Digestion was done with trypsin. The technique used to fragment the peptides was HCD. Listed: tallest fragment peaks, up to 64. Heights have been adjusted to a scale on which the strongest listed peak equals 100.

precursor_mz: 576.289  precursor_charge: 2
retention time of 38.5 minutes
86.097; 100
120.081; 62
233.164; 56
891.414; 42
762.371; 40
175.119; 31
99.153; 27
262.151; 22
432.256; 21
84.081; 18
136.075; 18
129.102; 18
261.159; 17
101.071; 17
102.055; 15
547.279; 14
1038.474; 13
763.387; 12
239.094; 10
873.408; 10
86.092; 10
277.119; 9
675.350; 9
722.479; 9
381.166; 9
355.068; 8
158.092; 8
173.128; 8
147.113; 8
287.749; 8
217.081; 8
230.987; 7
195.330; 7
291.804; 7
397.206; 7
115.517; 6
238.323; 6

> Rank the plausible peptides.
IFESQDSAVR 0.99

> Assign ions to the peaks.
86.10 -> imm. L/I, 120.08 -> imm. F, 233.16 -> a2, 891.41 -> y8, 762.37 -> y7, 175.12 -> y1, 432.26 -> y4, 261.16 -> b2, 101.07 -> imm. Q, 102.06 -> imm. E, 547.28 -> y5, 1038.47 -> y9, 873.41 -> y8-H2O, 277.12 -> internal-FE, 158.09 -> y1-NH3, 217.08 -> internal-ES

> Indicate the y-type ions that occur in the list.
y1, y4, y5, y7, y8 and y9.

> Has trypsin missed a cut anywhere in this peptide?
Zero.

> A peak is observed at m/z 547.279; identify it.
The ion y5 accounts for m/z 547.279: the last 5 residues (DSAVR), charge 1+.